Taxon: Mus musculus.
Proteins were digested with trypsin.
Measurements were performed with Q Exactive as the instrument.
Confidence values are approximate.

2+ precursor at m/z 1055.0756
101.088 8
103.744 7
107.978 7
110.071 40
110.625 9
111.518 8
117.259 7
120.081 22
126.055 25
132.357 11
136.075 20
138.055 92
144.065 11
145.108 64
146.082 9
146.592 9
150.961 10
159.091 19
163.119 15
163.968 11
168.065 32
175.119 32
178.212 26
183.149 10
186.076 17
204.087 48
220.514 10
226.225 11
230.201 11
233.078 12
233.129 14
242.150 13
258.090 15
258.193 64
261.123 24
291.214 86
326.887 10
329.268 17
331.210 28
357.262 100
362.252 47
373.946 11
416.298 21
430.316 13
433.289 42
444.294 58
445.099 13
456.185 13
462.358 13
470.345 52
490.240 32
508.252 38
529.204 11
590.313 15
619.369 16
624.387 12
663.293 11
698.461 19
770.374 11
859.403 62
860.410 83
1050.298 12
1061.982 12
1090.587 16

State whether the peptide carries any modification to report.
Yes. What should be reported: an iTRAQ 4-plex tag on the N-terminus and an iTRAQ 4-plex tag on K16.

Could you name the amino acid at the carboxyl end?
It is lysine (K).

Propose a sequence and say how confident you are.
[iTRAQ4plex]-LVILDNYDLASEWAAK[iTRAQ4plex]
Match confidence: 0.99

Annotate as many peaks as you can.
357.26 b2
291.21 y1
145.11 intact tag
258.19 b1
470.35 b3
362.25 y2
433.29 y3
136.08 imm. Y
698.46 b5
159.09 imm. W
329.27 a2
1090.59 b8
619.37 y4
230.20 a1

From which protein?
Glucosamine-6-phosphate deaminase 2 (Gnpda2, Q9CRC9), residues 3 to 18.

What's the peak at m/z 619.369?
What appears at m/z 619.369 is y4, namely the last 4 residues (WAAK), charge 1+.